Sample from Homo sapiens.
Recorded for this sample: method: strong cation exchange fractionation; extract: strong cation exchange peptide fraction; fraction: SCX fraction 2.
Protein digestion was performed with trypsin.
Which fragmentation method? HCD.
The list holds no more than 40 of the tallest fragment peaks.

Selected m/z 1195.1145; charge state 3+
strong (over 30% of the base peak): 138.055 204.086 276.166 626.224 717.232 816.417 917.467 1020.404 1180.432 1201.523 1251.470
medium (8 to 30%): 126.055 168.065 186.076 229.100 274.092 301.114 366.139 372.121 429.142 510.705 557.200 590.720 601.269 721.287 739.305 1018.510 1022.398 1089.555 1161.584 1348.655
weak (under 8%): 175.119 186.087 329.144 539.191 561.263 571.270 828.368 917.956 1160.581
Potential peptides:
1) C(cam)IDGQC(cam)IC(cam)DDGFTGEDC(cam)SQLAC(cam)PSDC(cam)NDQGK isolated at M+1: 0.60
2) another sequence or form: 0.40
Measured neutral mass: 3582.322 Da (M+1 peak)
Peaks accounted for:
- int DGQ, 301.114
- y_9^2+, 510.705
- b_5-17, 557.200
- y_5, 561.263
- y_10^2+, 590.720
- b_6-17, 717.232
- y_6, 721.287
- y_9, 1020.404
- y_10, 1180.432
- y_11, 1251.470